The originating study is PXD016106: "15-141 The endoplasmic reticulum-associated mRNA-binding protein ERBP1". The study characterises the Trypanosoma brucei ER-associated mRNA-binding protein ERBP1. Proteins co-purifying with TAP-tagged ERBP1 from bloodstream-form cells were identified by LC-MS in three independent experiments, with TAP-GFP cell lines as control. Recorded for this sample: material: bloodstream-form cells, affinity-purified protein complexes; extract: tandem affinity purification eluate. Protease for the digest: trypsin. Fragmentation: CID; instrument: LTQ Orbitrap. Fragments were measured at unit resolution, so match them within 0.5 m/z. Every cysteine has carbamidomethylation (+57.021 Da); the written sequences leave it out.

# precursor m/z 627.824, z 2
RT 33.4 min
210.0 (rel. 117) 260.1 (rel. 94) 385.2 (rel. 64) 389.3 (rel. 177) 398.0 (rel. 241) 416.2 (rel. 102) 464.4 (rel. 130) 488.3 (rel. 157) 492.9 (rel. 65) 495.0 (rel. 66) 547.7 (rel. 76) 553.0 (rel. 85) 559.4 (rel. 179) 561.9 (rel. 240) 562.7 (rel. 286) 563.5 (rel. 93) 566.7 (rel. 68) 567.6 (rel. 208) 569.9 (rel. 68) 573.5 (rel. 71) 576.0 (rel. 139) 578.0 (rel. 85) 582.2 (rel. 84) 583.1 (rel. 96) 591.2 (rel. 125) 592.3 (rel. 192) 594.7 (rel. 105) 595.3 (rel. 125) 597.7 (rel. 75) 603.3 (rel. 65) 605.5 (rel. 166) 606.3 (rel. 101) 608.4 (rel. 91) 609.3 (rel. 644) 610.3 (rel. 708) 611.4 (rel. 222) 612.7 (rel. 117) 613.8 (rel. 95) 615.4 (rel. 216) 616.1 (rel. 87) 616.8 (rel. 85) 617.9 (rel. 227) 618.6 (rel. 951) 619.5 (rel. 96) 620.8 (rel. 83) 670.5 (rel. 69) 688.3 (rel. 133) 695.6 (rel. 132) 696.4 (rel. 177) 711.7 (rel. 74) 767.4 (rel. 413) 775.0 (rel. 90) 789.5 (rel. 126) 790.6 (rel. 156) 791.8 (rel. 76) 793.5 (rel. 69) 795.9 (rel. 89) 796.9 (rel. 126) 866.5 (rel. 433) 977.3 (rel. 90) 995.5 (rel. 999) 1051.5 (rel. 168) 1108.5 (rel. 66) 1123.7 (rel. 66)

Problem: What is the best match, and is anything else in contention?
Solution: MKEVAESYLGK
How sure: 99%

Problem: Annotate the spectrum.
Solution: b2 at 260.1 | b3 at 389.3 | b4 at 488.3 | b5 at 559.4 | p-18^2 at 618.6 | b6-18 at 670.5 | b6 at 688.3 | y6 at 696.4 | y7 at 767.4 | y8 at 866.5 | y9 at 995.5 | b9 at 1051.5 | b10 at 1108.5 | y10 at 1123.7

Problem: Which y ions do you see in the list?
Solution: y6, y7, y8, y9 and y10.

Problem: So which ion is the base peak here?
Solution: You are looking at y9 at m/z 995.5, which corresponds to the last 9 residues (EVAESYLGK), charge 1+.

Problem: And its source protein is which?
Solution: Heat shock 70 kDa protein 4 (P11145), residues 128 to 138.